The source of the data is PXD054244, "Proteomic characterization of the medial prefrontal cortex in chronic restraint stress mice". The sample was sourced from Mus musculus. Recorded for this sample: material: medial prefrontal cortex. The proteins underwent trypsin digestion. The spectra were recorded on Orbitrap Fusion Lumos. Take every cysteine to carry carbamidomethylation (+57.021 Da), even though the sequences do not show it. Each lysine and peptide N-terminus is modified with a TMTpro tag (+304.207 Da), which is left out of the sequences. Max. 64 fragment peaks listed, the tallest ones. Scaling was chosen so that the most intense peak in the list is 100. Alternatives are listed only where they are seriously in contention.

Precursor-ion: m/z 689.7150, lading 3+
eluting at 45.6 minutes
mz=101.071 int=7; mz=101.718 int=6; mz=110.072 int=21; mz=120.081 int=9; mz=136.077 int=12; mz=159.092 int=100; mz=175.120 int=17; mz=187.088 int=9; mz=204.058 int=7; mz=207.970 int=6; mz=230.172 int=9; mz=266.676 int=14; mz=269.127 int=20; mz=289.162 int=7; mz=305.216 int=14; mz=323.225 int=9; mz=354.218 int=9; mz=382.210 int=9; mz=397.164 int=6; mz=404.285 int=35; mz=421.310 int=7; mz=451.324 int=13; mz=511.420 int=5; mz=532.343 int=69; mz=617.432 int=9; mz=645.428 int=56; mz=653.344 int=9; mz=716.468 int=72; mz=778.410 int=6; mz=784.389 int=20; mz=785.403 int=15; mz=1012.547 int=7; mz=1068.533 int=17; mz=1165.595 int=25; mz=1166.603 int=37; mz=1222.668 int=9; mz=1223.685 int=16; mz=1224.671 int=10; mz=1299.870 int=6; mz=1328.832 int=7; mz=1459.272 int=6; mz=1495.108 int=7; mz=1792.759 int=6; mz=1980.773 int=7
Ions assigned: 175.120 -> y(1) | 289.162 -> y(2) | 653.344 -> y(5) | 784.389 -> y(6) | 1068.533 -> y(9) | 1165.595 -> y(10) | 404.285 -> b(1) | 532.343 -> b(2) | 645.428 -> b(3) | 716.468 -> b(4) | 617.432 -> a(3) | 269.127 -> int(PGN) | 382.210 -> int(PGNI) | 397.164 -> int(MQH) | 101.071 -> imm Q | 110.072 -> imm H | 159.092 -> imm W | 305.216 -> intact tag
Top hit: VQLAWPGNIMQHVNR (prob. 99%)
Mods: only the fixed ones | Theoretical neutral mass: 2066.1168 Da | Intensity explained: 67% | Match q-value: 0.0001 | Taxon: Mus musculus | Precursor neutral mass: 2066.123 Da | Residues whose order the peaks leave open: G7-I9, Q11-V13